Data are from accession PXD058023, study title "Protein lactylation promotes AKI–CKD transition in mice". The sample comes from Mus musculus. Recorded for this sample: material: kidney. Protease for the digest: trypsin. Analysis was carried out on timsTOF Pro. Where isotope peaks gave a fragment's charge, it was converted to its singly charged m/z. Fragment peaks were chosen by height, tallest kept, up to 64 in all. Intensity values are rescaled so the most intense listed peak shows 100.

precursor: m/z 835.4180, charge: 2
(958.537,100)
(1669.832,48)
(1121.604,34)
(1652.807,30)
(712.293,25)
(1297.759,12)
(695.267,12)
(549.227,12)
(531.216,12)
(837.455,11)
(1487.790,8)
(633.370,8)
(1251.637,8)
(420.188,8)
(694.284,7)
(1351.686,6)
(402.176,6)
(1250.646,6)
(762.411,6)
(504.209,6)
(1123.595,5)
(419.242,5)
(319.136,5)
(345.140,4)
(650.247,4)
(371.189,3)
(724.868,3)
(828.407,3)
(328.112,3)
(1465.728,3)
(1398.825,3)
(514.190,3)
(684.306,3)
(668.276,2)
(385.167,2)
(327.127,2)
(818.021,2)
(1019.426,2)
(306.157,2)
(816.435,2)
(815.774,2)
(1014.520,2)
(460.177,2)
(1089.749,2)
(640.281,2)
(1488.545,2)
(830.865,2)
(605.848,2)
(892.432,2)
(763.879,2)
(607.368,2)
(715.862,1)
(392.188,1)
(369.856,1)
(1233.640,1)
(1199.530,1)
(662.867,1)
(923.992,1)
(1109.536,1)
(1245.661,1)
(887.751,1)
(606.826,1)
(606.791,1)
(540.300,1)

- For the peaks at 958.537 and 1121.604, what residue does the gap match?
  Taking the difference yields 163.067, in agreement with tyrosine (Y), residue mass 163.063.

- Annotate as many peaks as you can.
  306.157 = y2, 419.242 = y3, 633.370 = y4, 762.411 = y5, 958.537 = y7, 1121.604 = y8, 1250.646 = y9, 1351.686 = y10, 1465.728 = y11, 319.136 = b3, 420.188 = b4, 549.227 = b5, 712.293 = b6, 724.868 = y11-NH3++, 402.176 = b4-H2O, 531.216 = b5-H2O, 694.284 = b6-H2O, 695.267 = b6-NH3, 1019.426 = b9-H2O, 392.188 = a4, 327.127 = internal NTE-H2O, 345.140 = internal NTE, 540.300 = internal PVEK(hib)

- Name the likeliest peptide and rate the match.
  GFNTEYPVEK(hib)LMR, 90%

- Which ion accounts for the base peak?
  For m/z 958.537, the assignment is y7: the last 7 residues (PVEKLMR), charge 1+.

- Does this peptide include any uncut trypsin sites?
  Zero.

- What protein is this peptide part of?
  Medium-chain specific acyl-CoA dehydrogenase, mitochondrial (Acadm, P45952), residues 380 to 392.

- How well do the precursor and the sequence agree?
  We calculate m/z 835.4163, so the error is +2.0 ppm.